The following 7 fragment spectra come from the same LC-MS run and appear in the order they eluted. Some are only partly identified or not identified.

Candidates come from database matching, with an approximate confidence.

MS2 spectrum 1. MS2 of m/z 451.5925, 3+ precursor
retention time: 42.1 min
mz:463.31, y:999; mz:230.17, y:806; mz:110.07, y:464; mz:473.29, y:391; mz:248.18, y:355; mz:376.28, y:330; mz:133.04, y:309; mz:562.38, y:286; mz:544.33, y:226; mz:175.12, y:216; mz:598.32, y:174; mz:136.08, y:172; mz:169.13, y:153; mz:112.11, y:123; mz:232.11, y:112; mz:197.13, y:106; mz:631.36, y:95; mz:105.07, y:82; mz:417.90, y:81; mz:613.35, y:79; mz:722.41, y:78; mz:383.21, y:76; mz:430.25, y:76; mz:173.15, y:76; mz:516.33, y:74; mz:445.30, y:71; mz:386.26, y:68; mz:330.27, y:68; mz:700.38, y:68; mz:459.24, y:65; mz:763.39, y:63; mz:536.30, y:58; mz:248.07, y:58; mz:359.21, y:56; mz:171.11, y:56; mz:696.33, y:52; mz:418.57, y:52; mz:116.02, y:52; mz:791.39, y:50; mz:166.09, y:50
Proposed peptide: DK[+229.1629]ASC[+57.0215]VSK[+229.1629] [99%]
Chemical formula: C51[13C]8H103N13[15N]2O18S; Theoretical neutral mass: 1351.7535 Da; Backbone bonds with an ion: 6 of 7; Order not shown by the fragments: D1-K2
Fragment ions: 376.28 -> y1, 463.31 -> y2, 562.38 -> y3, 722.41 -> y4, 473.29 -> b2, 544.33 -> b3, 631.36 -> b4, 791.39 -> b5, 613.35 -> b4-H2O, 445.30 -> a2, 516.33 -> a3, 763.39 -> a5, 133.04 -> immonium C(cam), 230.17 -> tag ion

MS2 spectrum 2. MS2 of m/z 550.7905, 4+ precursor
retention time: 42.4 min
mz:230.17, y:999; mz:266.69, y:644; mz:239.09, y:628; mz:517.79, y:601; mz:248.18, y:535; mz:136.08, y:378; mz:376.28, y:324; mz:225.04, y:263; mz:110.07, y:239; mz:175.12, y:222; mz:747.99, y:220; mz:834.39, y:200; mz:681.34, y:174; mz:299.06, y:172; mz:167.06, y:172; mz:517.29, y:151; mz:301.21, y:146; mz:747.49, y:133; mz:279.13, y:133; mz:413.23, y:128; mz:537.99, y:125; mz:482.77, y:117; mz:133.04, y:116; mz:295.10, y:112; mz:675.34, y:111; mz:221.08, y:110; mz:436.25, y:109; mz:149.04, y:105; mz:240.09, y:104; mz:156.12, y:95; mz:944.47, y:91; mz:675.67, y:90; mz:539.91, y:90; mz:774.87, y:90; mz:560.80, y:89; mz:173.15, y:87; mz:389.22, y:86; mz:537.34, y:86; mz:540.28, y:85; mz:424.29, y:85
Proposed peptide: [+229.1629]-APRPPSEDSQEEDK[+229.1629]R picked at isotope +1 [99%]
Chemical formula: C86[13C]8H153N25[15N]2O33; Theoretical neutral mass: 2198.1333 Da; Backbone bonds with an ion: 7 of 14; Order not shown by the fragments: P2-P4, P5-E7, Q10-D13
Fragment ions: 175.12 -> y1, 266.69 -> y2 2+, 517.29 -> y6 2+, 560.80 -> y7 2+, 774.87 -> y11 2+, 301.21 -> b1, 482.77 -> b7 2+, 540.28 -> b8 2+, 834.39 -> b13 2+, 537.34 -> b3-NH3, 230.17 -> tag ion, 517.79 -> y6 2+ isotope

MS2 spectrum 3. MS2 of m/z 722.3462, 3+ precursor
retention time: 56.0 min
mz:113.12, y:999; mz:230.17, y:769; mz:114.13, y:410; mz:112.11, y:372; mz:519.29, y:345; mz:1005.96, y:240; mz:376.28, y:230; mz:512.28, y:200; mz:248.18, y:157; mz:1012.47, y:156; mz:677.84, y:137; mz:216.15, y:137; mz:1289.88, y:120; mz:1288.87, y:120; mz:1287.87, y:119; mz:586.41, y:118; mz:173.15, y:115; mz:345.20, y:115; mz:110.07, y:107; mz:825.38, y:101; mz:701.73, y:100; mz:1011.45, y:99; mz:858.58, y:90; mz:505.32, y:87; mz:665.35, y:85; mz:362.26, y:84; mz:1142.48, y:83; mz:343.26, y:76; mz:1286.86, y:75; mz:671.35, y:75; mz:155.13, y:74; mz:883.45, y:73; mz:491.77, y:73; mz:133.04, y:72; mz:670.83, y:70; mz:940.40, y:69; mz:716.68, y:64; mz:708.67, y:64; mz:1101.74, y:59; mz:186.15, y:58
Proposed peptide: [+229.1629]-DK[+229.1629]YGDMGDC[+57.0215]C[+57.0215]EK[+229.1629] [75%]; or anything else [25%]
Fragment ions: 376.28 -> y1, 505.32 -> y2, 665.35 -> y3, 825.38 -> y4, 940.40 -> y5, 345.20 -> b1, 519.29 -> b5 2+, 670.83 -> b8 2+, 133.04 -> immonium C(cam), 230.17 -> tag ion

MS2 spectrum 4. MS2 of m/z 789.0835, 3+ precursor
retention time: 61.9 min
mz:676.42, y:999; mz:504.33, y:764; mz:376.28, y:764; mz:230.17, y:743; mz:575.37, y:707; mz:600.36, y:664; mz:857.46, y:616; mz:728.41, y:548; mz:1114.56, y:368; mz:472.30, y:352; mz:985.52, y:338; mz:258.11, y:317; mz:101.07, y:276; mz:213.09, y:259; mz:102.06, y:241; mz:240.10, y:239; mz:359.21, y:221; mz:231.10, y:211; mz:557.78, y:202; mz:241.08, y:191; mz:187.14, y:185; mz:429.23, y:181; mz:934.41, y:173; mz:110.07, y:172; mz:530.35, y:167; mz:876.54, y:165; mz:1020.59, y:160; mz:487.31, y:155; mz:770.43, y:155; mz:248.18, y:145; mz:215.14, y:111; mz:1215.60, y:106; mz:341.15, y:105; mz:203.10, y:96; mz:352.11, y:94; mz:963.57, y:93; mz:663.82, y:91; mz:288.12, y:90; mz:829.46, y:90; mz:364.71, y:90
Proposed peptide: [+229.1629]-ELQQEQETEGSSLTAQK[+229.1629] picked at isotope +1 [99%]
Chemical formula: C93[13C]8H168N24[15N]2O38; Theoretical neutral mass: 2363.2222 Da; Backbone bonds with an ion: 15 of 16; Order not shown by the fragments: S12-L13
Fragment ions: 376.28 -> y1, 504.33 -> y2, 575.37 -> y3, 676.42 -> y4, 876.54 -> y6, 963.57 -> y7, 1020.59 -> y8, 359.21 -> b1, 472.30 -> b2, 600.36 -> b3, 728.41 -> b4, 857.46 -> b5, 985.52 -> b6, 1114.56 -> b7, 1215.60 -> b8, 487.31 -> y2-NH3, 829.46 -> a5, 187.14 -> int(LT-CO), 203.10 -> int(ET-CO), 213.09 -> int(ET-H2O), 215.14 -> int(LT), 231.10 -> int(ET), 240.10 -> int(QE-H2O), 258.11 -> int(QE), 288.12 -> int(TEG), 101.07 -> immonium Q, 102.06 -> immonium E, 230.17 -> tag ion

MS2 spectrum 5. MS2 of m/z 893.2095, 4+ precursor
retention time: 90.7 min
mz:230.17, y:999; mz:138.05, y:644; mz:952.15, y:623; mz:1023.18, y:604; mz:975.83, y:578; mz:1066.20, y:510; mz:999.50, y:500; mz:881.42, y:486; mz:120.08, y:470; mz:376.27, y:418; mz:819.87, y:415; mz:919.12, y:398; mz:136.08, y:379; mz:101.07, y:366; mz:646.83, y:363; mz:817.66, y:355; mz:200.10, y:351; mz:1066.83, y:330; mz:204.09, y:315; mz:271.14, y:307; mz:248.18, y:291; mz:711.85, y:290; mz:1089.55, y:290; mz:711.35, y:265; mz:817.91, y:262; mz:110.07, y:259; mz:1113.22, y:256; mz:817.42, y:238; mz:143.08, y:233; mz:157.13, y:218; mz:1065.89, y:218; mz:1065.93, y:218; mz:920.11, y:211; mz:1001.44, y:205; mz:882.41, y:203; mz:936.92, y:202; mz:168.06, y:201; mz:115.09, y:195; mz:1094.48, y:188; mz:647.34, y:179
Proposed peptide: [+229.1629]-C[+57.0215]C[+57.0215]AAENK[+229.1629]EGC[+57.0215]FSEEGPK[+229.1629]LVAAAQAALV picked at isotope +2 [80%]; or [+229.1629]-C[+57.0215]C[+57.0215]AAENK[+229.1629]EGC[+57.0215]FSEEGPK[+229.1629]LVAAAQ[+0.9840]AALV picked at isotope +1 [15%]
Fragment ions (first sequence): 646.83 -> b7 2+, 711.35 -> b8 2+, 819.87 -> b10 2+, 936.92 -> b12 2+, 1001.44 -> b13 2+, 1094.48 -> b15 2+, 881.42 -> b17 3+, 919.12 -> b18 3+, 952.15 -> b19 3+, 975.83 -> b20 3+, 999.50 -> b21 3+, 1023.18 -> b22 3+, 1065.89 -> b23 3+, 1089.55 -> b24 3+, 1113.22 -> b25 3+, 115.09 -> int(AA-CO), 143.08 -> int(AA), 200.10 -> int(AQ), 271.14 -> int(AAQ), 101.07 -> immonium Q, 120.08 -> immonium F, 230.17 -> tag ion, 711.85 -> b8 2+ isotope

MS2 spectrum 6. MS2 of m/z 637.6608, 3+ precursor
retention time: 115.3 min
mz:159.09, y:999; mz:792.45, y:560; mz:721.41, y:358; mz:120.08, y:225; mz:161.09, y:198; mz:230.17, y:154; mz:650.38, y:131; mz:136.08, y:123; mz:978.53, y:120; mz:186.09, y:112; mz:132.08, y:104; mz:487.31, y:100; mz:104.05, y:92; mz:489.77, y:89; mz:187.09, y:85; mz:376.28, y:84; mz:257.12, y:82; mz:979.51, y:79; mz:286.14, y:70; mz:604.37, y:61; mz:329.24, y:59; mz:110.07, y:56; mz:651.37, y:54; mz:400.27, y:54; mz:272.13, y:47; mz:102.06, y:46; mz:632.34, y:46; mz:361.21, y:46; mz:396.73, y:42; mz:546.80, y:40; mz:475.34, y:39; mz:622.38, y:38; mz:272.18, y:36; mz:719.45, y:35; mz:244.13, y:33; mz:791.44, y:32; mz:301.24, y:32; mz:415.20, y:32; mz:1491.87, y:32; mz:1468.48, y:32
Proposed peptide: [+229.1629]-VASYAAWIDGVMAGGAAA picked at isotope +1 [90%]
Chemical formula: C83[13C]4H133N20[15N]O25S; Theoretical neutral mass: 1908.9607 Da; Backbone bonds with an ion: 8 of 17; Order not shown by the fragments: I8-A16
Fragment ions: 161.09 -> y2, 329.24 -> b1, 400.27 -> b2, 487.31 -> b3, 650.38 -> b4, 721.41 -> b5, 792.45 -> b6, 978.53 -> b7, 301.24 -> a1, 622.38 -> a4, 186.09 -> int(AGG), 257.12 -> int(AGGA), 272.13 -> int(DGV), 286.14 -> int(IDG), 415.20 -> int(WID), 104.05 -> immonium M, 136.08 -> immonium Y, 159.09 -> immonium W, 230.17 -> tag ion

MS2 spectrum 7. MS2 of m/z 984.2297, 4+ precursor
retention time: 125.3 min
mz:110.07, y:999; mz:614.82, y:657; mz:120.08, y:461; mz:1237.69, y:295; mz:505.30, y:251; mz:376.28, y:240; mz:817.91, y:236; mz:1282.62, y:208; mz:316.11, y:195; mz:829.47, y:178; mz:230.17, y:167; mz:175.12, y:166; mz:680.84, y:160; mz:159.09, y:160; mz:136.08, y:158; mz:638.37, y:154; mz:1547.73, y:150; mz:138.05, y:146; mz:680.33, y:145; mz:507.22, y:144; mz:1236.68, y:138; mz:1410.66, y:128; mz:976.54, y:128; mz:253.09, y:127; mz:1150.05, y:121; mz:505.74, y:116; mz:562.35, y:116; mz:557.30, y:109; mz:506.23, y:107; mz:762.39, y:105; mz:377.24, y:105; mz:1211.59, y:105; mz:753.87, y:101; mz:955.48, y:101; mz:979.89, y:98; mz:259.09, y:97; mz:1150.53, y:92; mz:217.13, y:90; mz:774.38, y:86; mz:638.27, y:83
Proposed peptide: [+229.1629]-FQPLNFHDMFQPFFDMIHQAQQAMDVNLHR picked at isotope +2 [99%]
Chemical formula: C176[13C]4H260N47[15N]O46S3; Theoretical neutral mass: 3930.8748 Da; Backbone bonds with an ion: 15 of 29; Order not shown by the fragments: P3-N5, P12-I17, H18-Q19, A23-D25, V26-H29
Fragment ions: 175.12 -> y1, 638.37 -> y5, 955.48 -> y8, 1211.59 -> y10, 1282.62 -> y11, 1547.73 -> y13, 774.38 -> y13 2+, 377.24 -> b1, 505.30 -> b2, 829.47 -> b5, 976.54 -> b6, 557.30 -> b7 2+, 614.82 -> b8 2+, 680.33 -> b9 2+, 753.87 -> b10 2+, 817.91 -> b11 2+, 253.09 -> int(HD), 507.22 -> int(PFFD), 110.07 -> immonium H, 120.08 -> immonium F, 230.17 -> tag ion, 680.84 -> b9 2+ isotope

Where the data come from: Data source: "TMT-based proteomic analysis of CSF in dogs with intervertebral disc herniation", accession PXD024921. The sample is from Canis lupus familiaris. Sample conditions: material: cerebrospinal fluid; multiplexed groups: intervertebral disc herniation and healthy control, with pooled internal standard. The protein sample was treated with trypsin for digestion. MS instrument: Q Exactive Plus.